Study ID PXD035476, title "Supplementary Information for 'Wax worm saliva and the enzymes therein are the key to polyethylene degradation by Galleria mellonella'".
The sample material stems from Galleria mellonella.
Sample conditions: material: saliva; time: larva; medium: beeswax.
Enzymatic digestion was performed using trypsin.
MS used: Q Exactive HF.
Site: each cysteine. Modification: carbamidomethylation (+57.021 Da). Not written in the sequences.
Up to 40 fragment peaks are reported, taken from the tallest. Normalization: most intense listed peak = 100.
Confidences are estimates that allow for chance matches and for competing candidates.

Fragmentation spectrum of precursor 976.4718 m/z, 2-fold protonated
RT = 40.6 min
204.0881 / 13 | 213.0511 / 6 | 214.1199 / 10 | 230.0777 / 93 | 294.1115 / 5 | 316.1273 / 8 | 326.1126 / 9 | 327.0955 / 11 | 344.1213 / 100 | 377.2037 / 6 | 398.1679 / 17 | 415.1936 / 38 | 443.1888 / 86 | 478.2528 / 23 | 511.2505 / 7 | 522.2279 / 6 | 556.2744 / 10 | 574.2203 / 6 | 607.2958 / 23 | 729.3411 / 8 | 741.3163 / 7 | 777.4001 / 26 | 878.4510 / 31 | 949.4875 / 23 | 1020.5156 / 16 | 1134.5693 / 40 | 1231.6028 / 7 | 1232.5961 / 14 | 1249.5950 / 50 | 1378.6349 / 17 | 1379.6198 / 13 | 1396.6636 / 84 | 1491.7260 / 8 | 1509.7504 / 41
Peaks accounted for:
| m/z | ion |
|---|---|
| 377.2037 | y3 |
| 478.2528 | y4 |
| 607.2958 | y5 |
| 777.4001 | y7 |
| 878.4510 | y8 |
| 949.4875 | y9 |
| 1020.5156 | y10 |
| 1134.5693 | y11 |
| 1249.5950 | y12 |
| 1396.6636 | y13 |
| 1509.7504 | y14 |
| 230.0777 | b2 |
| 344.1213 | b3 |
| 443.1888 | b4 |
| 556.2744 | b5 |
| 1491.7260 | y14-H2O |
| 213.0511 | b2-NH3 |
| 326.1126 | b3-H2O |
| 327.0955 | b3-NH3 |
| 316.1273 | a3 |
| 415.1936 | a4 |
| 214.1199 | internal NV |
Call: NDNVIFN[Deamidated]NAATGLETTEK (prob. 90%) or NDNVIFNN[Deamidated]AATGLETTEK (prob. 5%)
Too few site-determining ions to place the modification firmly.
Modifications: deamidation on N7 | Formula: C82H130N22O33 | Theoretical neutral mass: 1950.9171 Da | Mass error: +6.1 ppm | Backbone bonds with an ion: 13 of 17 | Species: Galleria mellonella | Precursor neutral mass: 1950.929 Da